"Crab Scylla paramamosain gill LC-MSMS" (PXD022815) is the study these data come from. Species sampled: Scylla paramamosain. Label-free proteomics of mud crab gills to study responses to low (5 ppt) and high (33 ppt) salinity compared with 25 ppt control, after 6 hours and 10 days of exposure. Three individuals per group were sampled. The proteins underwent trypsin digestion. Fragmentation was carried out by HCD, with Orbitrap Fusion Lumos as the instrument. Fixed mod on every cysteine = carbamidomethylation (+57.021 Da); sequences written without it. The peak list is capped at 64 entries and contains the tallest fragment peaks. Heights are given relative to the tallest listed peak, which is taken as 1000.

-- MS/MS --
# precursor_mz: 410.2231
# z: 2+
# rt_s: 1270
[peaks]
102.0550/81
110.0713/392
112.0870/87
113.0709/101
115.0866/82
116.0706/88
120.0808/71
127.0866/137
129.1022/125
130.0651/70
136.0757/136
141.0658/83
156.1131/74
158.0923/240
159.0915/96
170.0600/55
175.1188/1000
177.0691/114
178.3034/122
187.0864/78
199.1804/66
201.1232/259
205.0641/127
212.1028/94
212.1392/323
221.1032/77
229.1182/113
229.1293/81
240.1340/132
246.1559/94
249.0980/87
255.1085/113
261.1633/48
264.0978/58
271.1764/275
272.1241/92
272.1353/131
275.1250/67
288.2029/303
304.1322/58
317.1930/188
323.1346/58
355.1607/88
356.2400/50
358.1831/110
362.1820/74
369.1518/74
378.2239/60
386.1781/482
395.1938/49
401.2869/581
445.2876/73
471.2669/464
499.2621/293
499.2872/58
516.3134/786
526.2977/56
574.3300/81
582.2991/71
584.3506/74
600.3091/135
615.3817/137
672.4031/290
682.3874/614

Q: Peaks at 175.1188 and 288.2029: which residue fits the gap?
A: Difference 113.0841, in line with leucine or isoleucine (L/I) (residue mass 113.0841).

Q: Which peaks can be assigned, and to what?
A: 175.1188 [y1]; 288.2029 [y2]; 401.2869 [y3]; 516.3134 [y4]; 615.3817 [y5]; 672.4031 [y6]; 205.0641 [b2]; 304.1322 [b3]; 158.0923 [y1-NH3]; 271.1764 [y2-NH3]; 499.2872 [y4-NH3]; 141.0658 [b2-CH4SO]; 240.1340 [b3-CH4SO]; 355.1607 [b4-CH4SO]; 177.0691 [a2]; 378.2239 [precursor-CH4SO(2+)]; 272.1241 [int GVD]; 112.0870 [Imm-R-NH3]

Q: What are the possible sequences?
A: M(+15.99)GVDIIR
Estimated confidence: 99%

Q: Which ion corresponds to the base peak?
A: That peak, m/z 175.1188, is y1: the last residue (R), charge 1+.

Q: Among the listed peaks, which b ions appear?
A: b2 and b3.